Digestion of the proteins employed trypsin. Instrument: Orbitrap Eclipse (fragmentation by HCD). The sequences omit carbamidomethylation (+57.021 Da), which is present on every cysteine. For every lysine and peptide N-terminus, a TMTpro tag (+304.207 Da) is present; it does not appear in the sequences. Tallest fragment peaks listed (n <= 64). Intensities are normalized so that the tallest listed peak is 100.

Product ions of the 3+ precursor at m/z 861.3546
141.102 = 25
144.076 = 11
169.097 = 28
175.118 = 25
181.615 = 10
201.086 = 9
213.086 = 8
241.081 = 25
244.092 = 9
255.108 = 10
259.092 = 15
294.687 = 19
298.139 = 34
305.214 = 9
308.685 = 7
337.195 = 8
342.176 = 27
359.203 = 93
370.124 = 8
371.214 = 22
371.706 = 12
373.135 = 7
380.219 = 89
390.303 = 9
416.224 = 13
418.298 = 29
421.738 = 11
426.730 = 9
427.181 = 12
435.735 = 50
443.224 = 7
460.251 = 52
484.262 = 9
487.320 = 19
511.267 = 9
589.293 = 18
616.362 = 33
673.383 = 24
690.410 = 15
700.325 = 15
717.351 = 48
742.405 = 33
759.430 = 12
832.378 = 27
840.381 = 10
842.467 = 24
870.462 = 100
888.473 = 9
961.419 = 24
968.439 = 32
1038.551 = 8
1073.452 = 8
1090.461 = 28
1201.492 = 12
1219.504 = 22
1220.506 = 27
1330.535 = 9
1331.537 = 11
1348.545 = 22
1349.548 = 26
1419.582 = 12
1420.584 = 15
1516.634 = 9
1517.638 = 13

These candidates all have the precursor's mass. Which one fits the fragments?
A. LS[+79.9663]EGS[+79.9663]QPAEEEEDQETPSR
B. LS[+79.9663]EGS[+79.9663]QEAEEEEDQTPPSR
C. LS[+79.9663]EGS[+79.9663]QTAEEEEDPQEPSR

Which one? A, LS[+79.9663]EGS[+79.9663]QPAEEEEDQETPSR.

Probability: 0.99
Interpreted peaks:
int(PA-CO): 141.10
int(PA): 169.10
y1+: 175.12
int(AE): 201.09
int(EE-H2O): 241.08
int(DQ): 244.09
int(EE): 259.09
int(PAE): 298.14
tag ion: 305.21
y3-NH3+: 342.18
y3+: 359.20
int(EDQ): 373.14
a1+: 390.30
b1+: 418.30
int(PAEE): 427.18
y4-NH3+: 443.22
y4+: 460.25
b2-H3PO4+: 487.32
y5+: 589.29
b3-H3PO4+: 616.36
b4-H3PO4+: 673.38
y6-NH3+: 700.33
y6+: 717.35
y7+: 832.38
b5-H3PO4+: 840.38
y8+: 961.42
b6-H3PO4+: 968.44
y9+: 1090.46
y10-H2O+: 1201.49
y10+: 1219.50
y10+ isotope: 1220.51
y11-H2O+: 1330.54
y11-H2O+ isotope: 1331.54
y11+: 1348.55
y11+ isotope: 1349.55
y12+: 1419.58
y12+ isotope: 1420.58
y13+: 1516.63
y13+ isotope: 1517.64